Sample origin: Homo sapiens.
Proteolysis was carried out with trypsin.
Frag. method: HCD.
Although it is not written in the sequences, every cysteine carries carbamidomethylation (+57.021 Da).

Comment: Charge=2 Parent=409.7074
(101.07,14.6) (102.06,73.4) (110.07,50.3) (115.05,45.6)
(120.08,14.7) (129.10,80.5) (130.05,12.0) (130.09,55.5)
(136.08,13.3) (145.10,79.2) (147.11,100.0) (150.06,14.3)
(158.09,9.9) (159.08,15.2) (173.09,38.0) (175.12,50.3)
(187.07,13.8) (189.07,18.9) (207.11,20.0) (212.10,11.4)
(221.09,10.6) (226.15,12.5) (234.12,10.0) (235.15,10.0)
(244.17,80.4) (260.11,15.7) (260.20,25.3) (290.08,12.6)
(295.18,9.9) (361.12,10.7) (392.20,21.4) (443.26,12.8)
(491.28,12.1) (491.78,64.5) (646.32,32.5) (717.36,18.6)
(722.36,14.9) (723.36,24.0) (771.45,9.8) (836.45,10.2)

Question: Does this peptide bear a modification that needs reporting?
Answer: No, none.

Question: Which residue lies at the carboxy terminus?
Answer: Lysine, K.

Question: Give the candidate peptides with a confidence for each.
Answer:
#1 TAECIPK [0.95]

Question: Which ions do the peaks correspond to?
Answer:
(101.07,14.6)[none] (102.06,73.4)[immonium E] (110.07,50.3)[none] (115.05,45.6)[none]
(120.08,14.7)[none] (129.10,80.5)[y1-H2O] (130.05,12.0)[none] (130.09,55.5)[y1-NH3]
(136.08,13.3)[none] (145.10,79.2)[a2] (147.11,100.0)[y1] (150.06,14.3)[none]
(158.09,9.9)[none] (159.08,15.2)[none] (173.09,38.0)[b2] (175.12,50.3)[none]
(187.07,13.8)[none] (189.07,18.9)[none] (207.11,20.0)[none] (212.10,11.4)[none]
(221.09,10.6)[none] (226.15,12.5)[y2-H2O] (234.12,10.0)[none] (235.15,10.0)[none]
(244.17,80.4)[y2] (260.11,15.7)[none] (260.20,25.3)[none] (290.08,12.6)[none]
(295.18,9.9)[none] (361.12,10.7)[int. AEC] (392.20,21.4)[none] (443.26,12.8)[none]
(491.28,12.1)[none] (491.78,64.5)[none] (646.32,32.5)[y5] (717.36,18.6)[y6]
(722.36,14.9)[none] (723.36,24.0)[none] (771.45,9.8)[none] (836.45,10.2)[none]